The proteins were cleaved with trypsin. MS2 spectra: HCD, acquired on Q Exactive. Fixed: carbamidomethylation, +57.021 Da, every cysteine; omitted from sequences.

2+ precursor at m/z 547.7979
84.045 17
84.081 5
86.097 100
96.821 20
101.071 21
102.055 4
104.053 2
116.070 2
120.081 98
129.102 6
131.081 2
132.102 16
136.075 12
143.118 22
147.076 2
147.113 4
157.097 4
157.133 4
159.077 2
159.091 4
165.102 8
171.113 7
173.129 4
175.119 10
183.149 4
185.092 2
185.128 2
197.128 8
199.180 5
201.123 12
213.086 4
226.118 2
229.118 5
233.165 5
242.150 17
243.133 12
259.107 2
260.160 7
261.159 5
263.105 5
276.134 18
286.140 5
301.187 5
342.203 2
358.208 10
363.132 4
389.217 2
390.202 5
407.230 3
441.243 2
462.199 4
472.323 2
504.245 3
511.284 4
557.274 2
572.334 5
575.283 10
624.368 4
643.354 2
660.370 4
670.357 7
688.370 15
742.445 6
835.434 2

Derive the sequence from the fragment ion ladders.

The 2+ precursor ion, m/z 547.7979, has neutral mass 1093.581 Da.

Reading the y ions from the C-terminus, with water plus a proton (19.018) as the start:
y1 132.102: +113.084 = L/I
y2 260.160: +128.058 = Q
y3 407.230: +147.070 = F
Final y -> MH+: 687.36 = residues left unassigned

From the N-terminus, the b series, with one proton (1.007) as its origin:
b2 159.077: +158.070 = a gap that fits A + S, or G + T (order open)
b4 363.132: +204.055 = a gap that fits G + M(+15.99) (order open)
b5 462.199: +99.067 = V
b6 575.283: +113.084 = L/I
b7 688.370: +113.087 = L/I
b8 835.434: +147.064 = F
The gap from the last b ion to the whole peptide (MH+, less water) is 241.14, which corresponds to a gap that fits L/I + Q (order open)

These singly charged ions give only part of the sequence: [gap 158.070][gap 204.055]VLLFQL. Read L as L or I.

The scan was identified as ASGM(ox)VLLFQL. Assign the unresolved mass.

Gap 158.070 -> AS (158.069)
Gap 204.055 -> GM(ox) (204.057)
Its calculated mass is 1093.584 Da, and the precursor gives 1093.581.

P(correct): 99%
Marked peaks: {"immonium L/I": 86.097, "immonium F": 120.081, "immonium Q": 101.071, "internal FQ": 276.134, "immonium Q-NH3": 84.045, "y2-H2O": 242.150, "y1": 132.102, "b7": 688.370, "y2-NH3": 243.133, "b6": 575.283, "y2": 260.160, "b7-H2O": 670.357, "internal LF": 261.159, "internal LF-CO": 233.165, "y3-NH3": 390.202, "b4": 363.132, "b7-CH4SO": 624.368, "b5": 462.199, "a7": 660.370, "b6-CH4SO": 511.284, "y3": 407.230, "immonium M": 104.053, "b6-H2O": 557.274, "b8": 835.434, "y3-H2O": 389.217, "b2": 159.077, "a2": 131.081}